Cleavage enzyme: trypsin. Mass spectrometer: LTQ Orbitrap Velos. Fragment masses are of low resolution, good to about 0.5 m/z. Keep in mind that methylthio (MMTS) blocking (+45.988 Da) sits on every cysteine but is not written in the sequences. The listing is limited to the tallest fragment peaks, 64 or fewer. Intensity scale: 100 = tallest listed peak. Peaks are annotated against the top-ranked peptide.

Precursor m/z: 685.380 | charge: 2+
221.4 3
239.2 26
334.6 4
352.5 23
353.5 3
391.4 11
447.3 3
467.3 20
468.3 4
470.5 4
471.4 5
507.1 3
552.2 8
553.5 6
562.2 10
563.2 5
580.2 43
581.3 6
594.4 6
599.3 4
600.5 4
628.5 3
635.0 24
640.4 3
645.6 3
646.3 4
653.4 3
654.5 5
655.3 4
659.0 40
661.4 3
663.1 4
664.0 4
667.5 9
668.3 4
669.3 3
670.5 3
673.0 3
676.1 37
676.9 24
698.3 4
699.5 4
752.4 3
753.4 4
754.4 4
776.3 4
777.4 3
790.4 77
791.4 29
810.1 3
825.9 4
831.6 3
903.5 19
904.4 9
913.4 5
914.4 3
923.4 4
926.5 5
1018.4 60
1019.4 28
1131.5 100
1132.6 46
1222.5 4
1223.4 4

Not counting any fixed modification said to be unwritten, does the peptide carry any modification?
None to report.

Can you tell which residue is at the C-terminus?
K = lysine.

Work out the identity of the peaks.
y4	447.3
y5 +F	594.4
y7 +PV	790.4
y8 +L	903.5
y9 +D	1018.4
y10 +L	1131.5
y11^2 +H	635.0
b2 +TH	239.2
b4 +LD	467.3
b5 +L	580.2
b7 +PV	776.3
b8 +F	923.4
b5-18	562.2
a5	552.2
p-18^2	676.1
b4 M+1	468.3
b5-18 M+1	563.2
b5 M+1	581.3
y7 M+1	791.4
y8 M+1	904.4
y10 M+1	1132.6

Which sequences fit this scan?
THLDLPVFNSVK (prob. 99%)

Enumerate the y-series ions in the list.
y4, y5, y7, y8, y9, y10 and y11.

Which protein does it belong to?
Succinate--CoA ligase [ADP/GDP-forming] subunit alpha, mitochondrial (BEMITA_LOCUS2425, A0A9P0F0A6), residues 76 to 87; it is shared, with other genes numbering 1.